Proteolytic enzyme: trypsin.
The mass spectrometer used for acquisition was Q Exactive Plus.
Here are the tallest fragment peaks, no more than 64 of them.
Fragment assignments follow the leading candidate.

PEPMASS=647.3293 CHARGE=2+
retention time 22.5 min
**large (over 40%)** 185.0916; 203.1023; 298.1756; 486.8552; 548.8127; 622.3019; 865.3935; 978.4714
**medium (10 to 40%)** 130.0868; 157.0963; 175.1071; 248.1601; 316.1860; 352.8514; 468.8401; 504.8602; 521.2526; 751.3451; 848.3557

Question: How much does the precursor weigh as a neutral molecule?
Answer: Multiplying (m/z − 1.00728) by 2 gives a neutral mass of 1292.644 Da.

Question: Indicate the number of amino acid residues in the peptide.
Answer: Peptide length = 12 residues.

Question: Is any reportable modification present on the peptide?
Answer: None to report.

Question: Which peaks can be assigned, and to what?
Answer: 130.0868 -> y1-17, 175.1071 -> a2, 185.0916 -> b2-18, 203.1023 -> b2, 248.1601 -> y2, 298.1756 -> b3-18, 316.1860 -> b3, 521.2526 -> y5, 622.3019 -> y6, 751.3451 -> y7, 848.3557 -> y8-17, 865.3935 -> y8, 978.4714 -> y9

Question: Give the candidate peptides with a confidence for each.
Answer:
- TTILNETGSETK: near certain